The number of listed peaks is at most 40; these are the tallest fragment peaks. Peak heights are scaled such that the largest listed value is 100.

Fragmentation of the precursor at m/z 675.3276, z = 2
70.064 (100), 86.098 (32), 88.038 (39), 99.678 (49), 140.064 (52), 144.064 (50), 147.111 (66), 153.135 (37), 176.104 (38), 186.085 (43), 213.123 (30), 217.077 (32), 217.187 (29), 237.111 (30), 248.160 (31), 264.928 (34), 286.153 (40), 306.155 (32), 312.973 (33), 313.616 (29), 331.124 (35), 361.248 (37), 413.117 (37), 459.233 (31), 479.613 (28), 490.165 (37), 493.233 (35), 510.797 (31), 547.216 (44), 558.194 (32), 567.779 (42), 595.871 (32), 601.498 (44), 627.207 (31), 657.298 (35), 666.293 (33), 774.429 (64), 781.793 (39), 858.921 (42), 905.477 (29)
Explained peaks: immonium L/I (86.098) | a1 (88.038) | y1 (147.111) | y2 (248.160) | b4 (331.124) | y3 (361.248) | b6-H2O (558.194) | y7 (774.429) | y8 (905.477)
Ranked matches: {"DTGGNMDVAQLTK": "99%"}
Mods: none | Calculated mass: 1348.6293 Da | Error: +8.4 ppm | Matched intensity: 23% | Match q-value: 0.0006 | Protein's organism: Haloferax mediterranei | Neutral mass: 1348.641 Da

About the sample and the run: Derived from Haloferax mediterranei ATCC 33500. Experimental condition: strain: R-4 (ATCC 33500); material: membrane fraction (detergent micelles); genotype: wild type; treatment: anaerobic with 50 mM nitrate (denitrifying); time: 6 days anaerobic incubation; medium: 20% salt water with 0.5% yeast extract; extract: Triton X-100 solubilised membrane proteins; method: reversed-phase peptide LC, positive ESI QTOF, Auto MS/MS. Digested with trypsin. Spectra were acquired by CID fragmentation.